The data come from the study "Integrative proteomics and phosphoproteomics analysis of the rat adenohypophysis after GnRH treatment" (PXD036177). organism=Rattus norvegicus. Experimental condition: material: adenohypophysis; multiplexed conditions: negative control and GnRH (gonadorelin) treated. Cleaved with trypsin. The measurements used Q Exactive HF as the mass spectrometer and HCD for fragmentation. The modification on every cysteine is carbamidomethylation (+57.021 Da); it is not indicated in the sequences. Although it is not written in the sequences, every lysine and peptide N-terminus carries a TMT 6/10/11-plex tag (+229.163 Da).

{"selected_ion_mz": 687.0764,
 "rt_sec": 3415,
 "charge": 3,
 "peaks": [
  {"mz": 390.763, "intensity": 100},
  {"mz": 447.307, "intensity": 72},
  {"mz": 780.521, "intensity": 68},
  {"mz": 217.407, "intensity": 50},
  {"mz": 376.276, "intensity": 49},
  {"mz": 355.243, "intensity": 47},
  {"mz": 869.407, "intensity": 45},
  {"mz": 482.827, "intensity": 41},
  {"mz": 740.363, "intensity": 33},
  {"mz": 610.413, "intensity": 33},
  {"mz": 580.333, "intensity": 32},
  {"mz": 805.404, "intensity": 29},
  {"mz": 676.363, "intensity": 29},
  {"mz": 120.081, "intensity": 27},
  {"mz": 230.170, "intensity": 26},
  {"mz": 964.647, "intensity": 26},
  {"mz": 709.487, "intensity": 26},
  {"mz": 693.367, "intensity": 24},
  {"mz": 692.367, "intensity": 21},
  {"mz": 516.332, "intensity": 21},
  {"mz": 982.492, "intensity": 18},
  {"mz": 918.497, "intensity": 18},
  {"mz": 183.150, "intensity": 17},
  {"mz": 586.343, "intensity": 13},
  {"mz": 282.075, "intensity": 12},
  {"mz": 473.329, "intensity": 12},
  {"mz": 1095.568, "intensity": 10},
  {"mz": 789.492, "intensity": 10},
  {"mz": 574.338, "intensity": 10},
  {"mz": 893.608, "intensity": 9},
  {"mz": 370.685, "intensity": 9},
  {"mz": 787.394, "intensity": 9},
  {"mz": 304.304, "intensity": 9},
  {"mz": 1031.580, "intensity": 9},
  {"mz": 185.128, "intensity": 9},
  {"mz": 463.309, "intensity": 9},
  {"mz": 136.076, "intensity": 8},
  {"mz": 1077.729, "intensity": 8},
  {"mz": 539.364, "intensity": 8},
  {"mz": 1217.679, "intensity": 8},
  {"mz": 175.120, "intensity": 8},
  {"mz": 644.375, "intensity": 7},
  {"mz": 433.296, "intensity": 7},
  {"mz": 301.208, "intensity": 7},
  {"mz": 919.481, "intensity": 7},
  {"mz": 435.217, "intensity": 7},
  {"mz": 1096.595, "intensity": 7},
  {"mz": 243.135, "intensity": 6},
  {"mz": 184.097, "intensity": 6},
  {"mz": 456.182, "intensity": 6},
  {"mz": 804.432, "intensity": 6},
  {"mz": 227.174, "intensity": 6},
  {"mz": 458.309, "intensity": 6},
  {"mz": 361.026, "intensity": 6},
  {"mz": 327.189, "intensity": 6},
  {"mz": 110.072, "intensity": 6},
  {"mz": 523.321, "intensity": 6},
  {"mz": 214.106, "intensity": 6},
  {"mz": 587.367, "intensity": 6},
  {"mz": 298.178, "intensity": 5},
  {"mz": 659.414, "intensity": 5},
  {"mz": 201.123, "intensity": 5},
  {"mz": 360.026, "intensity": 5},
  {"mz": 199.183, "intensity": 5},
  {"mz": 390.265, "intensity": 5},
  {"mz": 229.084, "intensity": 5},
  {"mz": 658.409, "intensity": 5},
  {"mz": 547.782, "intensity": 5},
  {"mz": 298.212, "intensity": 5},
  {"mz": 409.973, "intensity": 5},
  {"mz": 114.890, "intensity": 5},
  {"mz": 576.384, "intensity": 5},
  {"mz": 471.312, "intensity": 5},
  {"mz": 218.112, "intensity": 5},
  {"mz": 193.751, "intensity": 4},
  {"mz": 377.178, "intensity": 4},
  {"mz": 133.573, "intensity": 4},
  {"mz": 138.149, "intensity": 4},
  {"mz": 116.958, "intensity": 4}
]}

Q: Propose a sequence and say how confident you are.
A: APVLVALALIECGM[Oxidation]K
Chance of being right: 99%

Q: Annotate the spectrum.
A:
376.276 y1
580.333 y3
740.363 y4
370.685 y4++
869.407 y5
982.492 y6
1095.568 y7
301.208 b1
610.413 b4
709.487 b5
780.521 b6
893.608 b7
964.647 b8
1077.729 b9
516.332 y3-CH4SO
676.363 y4-CH4SO
805.404 y5-CH4SO
918.497 y6-CH4SO
1031.580 y7-CH4SO
298.212 internal LAL
230.170 intact tag

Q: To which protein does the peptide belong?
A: Protein tyrosine phosphatase type IVA 2 (Ptp4a2, Q6P9X4), residues 108 to 122 (shared; other genes: 1).